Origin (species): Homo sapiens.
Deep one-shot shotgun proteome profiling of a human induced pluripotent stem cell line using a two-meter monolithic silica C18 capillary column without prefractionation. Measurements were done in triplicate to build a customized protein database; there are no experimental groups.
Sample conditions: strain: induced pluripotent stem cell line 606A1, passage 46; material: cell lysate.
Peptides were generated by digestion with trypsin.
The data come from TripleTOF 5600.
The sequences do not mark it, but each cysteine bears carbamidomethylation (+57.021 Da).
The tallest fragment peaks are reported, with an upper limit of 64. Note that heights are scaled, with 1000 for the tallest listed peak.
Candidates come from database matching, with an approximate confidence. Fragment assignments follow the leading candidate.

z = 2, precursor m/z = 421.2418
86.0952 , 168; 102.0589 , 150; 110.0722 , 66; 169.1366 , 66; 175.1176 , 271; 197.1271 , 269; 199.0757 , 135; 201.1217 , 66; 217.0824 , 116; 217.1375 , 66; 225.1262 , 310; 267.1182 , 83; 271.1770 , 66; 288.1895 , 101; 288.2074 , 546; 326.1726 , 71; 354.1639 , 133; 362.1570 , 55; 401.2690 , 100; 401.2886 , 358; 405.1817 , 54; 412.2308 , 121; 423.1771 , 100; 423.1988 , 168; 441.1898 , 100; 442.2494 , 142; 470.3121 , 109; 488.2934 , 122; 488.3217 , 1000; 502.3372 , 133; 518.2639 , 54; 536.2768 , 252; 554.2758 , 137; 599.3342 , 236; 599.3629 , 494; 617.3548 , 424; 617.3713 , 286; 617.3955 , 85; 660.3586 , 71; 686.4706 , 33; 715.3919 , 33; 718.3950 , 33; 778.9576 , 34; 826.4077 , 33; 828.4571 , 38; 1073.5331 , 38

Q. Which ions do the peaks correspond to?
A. y1 +R = 175.1176; y2 +I = 288.2074; y3 +L = 401.2886; y4 +S = 488.3217; y5 +E = 617.3548; b2 +[Gln->pyro-Glu]-QL = 225.1262; b3 +E = 354.1639; b4 +S = 441.1898; b5 +L = 554.2758; y2-NH3 = 271.1770; y4-H2O = 470.3121; y5-H2O = 599.3629; b4-H2O = 423.1771; b5-H2O = 536.2768; a2 = 197.1271; a3 = 326.1726; p-H2O++ = 412.2308; internal SL = 201.1217; internal ES = 217.0824; L/I immonium = 86.0952

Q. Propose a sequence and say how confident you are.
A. [Gln->pyro-Glu]-QLESLIR (99%)

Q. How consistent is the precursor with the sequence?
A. Theory gives m/z 421.2425; the error is then -1.7 ppm.

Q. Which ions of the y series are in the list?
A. y1, y2, y3, y4 and y5.

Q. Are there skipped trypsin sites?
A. There are none.

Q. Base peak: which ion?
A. Assignment for m/z 488.3217: y4, i.e. the last 4 residues (SLIR), charge 1+.